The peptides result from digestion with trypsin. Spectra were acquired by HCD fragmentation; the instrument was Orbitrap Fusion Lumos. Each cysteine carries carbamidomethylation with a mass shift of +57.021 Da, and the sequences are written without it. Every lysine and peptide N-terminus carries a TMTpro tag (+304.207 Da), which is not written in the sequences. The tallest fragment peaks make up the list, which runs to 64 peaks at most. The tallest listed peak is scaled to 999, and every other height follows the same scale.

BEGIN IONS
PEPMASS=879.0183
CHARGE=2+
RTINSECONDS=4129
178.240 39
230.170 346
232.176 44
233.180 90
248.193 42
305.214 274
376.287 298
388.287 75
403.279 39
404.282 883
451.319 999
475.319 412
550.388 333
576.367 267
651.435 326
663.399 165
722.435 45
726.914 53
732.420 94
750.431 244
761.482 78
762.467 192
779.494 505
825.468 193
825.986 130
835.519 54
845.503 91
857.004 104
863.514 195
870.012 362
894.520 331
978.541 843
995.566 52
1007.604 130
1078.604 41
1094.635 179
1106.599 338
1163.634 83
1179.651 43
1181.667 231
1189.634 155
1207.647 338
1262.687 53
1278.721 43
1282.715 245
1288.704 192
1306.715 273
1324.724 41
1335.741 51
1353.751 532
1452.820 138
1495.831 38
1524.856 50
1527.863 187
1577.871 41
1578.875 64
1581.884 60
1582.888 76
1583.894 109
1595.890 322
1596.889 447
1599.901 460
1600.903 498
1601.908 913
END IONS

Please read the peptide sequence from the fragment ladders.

The precursor at m/z 879.0183, charge 2+, has a neutral mass of 1756.022 Da.

y series, read from the C-terminus, starting from water plus a proton (19.018):
y1 451.319: +432.301 = K(+304.21)
y2 550.388: +99.069 = V
y3 651.435: +101.047 = T
y4 779.494: +128.059 = Q
y5 894.520: +115.026 = D
y6 1007.604: +113.084 = L/I
y7 1094.635: +87.031 = S
y8 1181.667: +87.032 = S
y9 1282.715: +101.048 = T
y10 1353.751: +71.036 = A
The whole peptide (MH+) lies 403.28 above the last y ion, matching V with the terminal +304.21

b ions, from the N-terminus, starting at a proton (1.007):
b1 404.282: +403.275 = V with the terminal +304.21
b2 475.319: +71.037 = A
b3 576.367: +101.048 = T
b4 663.399: +87.032 = S
b5 750.431: +87.032 = S
b6 863.514: +113.083 = L/I
b7 978.541: +115.027 = D
b8 1106.599: +128.058 = Q
b9 1207.647: +101.048 = T
b10 1306.715: +99.068 = V
The gap from the last b ion to the whole peptide (MH+, less water) is 432.30, which corresponds to K(+304.21)

So the match is VATSSLDQTVK, and its mass works out to 1756.023 Da. The ladders do not distinguish L from I.

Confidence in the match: high
Ion assignments: {"451.32": "y1", "550.39": "y2", "651.44": "y3", "779.49": "y4", "894.52": "y5", "1007.60": "y6", "1094.64": "y7", "1181.67": "y8", "1282.72": "y9", "1353.75": "y10", "404.28": "b1", "475.32": "b2", "576.37": "b3", "663.40": "b4", "750.43": "b5", "863.51": "b6", "978.54": "b7", "1106.60": "b8", "1207.65": "b9", "1306.72": "b10", "761.48": "y4-H2O", "762.47": "y4-NH3", "1335.74": "y10-H2O", "732.42": "b5-H2O", "845.50": "b6-H2O", "1189.63": "b9-H2O", "1288.70": "b10-H2O", "376.29": "a1", "722.44": "a5", "835.52": "a6", "1078.60": "a8", "1179.65": "a9", "1278.72": "a10", "870.01": "p-H2O^2", "305.21": "tag ion"}